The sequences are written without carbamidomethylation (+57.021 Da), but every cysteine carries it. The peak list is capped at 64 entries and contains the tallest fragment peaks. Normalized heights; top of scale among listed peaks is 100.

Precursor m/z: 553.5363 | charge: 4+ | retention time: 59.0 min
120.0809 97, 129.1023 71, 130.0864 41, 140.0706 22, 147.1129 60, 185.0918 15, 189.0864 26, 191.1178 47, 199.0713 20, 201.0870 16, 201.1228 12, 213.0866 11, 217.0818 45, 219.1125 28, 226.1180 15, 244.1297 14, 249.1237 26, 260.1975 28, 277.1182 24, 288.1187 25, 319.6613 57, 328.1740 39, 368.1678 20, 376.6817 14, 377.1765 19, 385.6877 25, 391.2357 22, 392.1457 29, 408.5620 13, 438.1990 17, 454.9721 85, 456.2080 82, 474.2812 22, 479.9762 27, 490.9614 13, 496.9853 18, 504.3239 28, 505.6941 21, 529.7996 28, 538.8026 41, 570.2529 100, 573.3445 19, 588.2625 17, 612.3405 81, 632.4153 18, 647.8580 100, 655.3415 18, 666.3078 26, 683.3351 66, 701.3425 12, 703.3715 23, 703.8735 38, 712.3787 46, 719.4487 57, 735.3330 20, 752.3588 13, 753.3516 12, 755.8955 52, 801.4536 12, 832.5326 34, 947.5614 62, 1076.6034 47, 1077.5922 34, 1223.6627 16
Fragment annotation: 147.1129 y1, 260.1975 y2, 391.2357 y3, 504.3239 y4, 632.4153 y5, 719.4487 y6, 832.5326 y7, 947.5614 y8, 474.2812 y8++, 1076.6034 y9, 538.8026 y9++, 1223.6627 y10, 612.3405 y10++, 408.5620 y10+++, 647.8580 y11++, 712.3787 y12++, 755.8955 y13++, 588.2625 b5, 701.3425 b6, 129.1023 y1-H2O, 130.0864 y1-NH3, 529.7996 y9-H2O++, 703.3715 y12-H2O++, 703.8735 y12-NH3++, 213.0866 b2-H2O, 456.2080 b4-H2O, 570.2529 b5-H2O, 683.3351 b6-H2O, 385.6877 b7-H2O++, 189.0864 int. TD-CO, 191.1178 int. AF-CO, 199.0713 int. TD-H2O, 201.0870 int. EA, 201.1228 int. IS, 217.0818 int. TD, 219.1125 int. AF, 244.1297 int. DK, 249.1237 int. FE-CO, 277.1182 int. FE, 288.1187 int. SEA, 392.1457 int. FED, 120.0809 immonium F
Assignment: ETDKNISEAFEDLSKLMIK 0.99
Chemical formula: C96H159N23O34S
Mass error: +0.9 ppm
Backbone bonds with an ion: 14 of 18
Precursor neutral mass: 2210.116 Da
Stretches of unproven order: E1-N5

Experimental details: Sample source (organism): Homo sapiens. The proteins were cleaved with trypsin. Fragmentation by HCD.